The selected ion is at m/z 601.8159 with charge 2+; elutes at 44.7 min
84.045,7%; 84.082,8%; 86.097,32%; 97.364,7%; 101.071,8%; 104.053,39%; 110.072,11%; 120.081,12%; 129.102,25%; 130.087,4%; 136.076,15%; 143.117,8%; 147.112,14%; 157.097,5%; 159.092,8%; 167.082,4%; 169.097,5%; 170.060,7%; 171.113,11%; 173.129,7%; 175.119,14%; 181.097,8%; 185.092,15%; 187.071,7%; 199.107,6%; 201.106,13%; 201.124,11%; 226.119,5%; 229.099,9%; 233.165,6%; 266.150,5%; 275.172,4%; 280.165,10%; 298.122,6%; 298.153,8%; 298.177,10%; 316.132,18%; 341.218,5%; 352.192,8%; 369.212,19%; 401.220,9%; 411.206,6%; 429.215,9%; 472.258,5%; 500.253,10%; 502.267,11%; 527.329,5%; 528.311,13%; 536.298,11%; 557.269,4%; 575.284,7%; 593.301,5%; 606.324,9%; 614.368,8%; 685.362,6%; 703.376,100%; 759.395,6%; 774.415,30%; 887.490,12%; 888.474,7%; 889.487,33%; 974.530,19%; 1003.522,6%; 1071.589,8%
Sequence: MPSLAPPAYQK [very strong, 99%]
PTMs: none
Formula: C55H87N13O15S
Precursor error: +0.6 ppm
Share of listed intensity explained: 71%
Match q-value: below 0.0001
Species: Paracoccus denitrificans
Stretches of unproven order: P7-Y9
Ions assigned: 84.045 (Imm-Q-NH3), 84.082 (Imm-K-NH3), 86.097 (Imm-L/I), 101.071 (Imm-Q), 104.053 (Imm-M), 129.102 (y1-H2O), 130.087 (y1-NH3), 136.076 (Imm-Y), 147.112 (y1), 157.097 (internal-PS-CO), 167.082 (internal-PS-H2O), 169.097 (internal-AP), 173.129 (internal-SL-CO), 185.092 (internal-PS), 201.106 (a2), 201.124 (internal-SL), 229.099 (b2), 266.150 (internal-APP), 275.172 (y2), 280.165 (internal-PSL-H2O), 298.122 (b3-H2O), 298.177 (internal-PSL), 316.132 (b3), 352.192 (y6(2+)), 369.212 (internal-PSLA), 401.220 (a4), 411.206 (b4-H2O), 429.215 (b4), 472.258 (a5), 500.253 (b5), 536.298 (y10(2+)), 557.269 (internal-PPAYQ), 593.301 (p-NH3(2+)), 606.324 (y5), 703.376 (y6), 774.415 (y7), 887.490 (y8), 974.530 (y9), 1071.589 (y10)

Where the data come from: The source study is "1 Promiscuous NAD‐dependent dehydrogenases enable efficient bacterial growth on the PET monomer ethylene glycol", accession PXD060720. Species: Paracoccus denitrificans SD1. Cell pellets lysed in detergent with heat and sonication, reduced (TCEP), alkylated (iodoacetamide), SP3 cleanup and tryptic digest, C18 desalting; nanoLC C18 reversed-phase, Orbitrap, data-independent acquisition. The sample: material: cells. Proteins were cut into peptides with trypsin. Measured on Orbitrap Exploris 480 (HCD).